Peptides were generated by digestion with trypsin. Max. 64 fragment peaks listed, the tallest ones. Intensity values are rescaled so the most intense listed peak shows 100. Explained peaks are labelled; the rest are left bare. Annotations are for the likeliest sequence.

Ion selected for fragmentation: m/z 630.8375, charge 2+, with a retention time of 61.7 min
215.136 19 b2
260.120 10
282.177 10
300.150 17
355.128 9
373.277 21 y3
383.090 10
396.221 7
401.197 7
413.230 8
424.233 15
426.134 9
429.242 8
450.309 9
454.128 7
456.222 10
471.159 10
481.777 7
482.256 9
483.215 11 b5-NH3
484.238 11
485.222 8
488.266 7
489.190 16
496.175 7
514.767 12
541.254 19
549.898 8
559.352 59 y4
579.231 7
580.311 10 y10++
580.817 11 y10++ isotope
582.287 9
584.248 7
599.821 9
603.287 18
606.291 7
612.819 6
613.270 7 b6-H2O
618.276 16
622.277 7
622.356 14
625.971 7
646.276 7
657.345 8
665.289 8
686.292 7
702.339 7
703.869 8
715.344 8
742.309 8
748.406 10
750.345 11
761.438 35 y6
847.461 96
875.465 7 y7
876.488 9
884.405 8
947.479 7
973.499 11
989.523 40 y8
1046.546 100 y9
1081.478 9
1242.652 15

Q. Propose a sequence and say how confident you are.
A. TLGNNMAWLLK, probability 0.99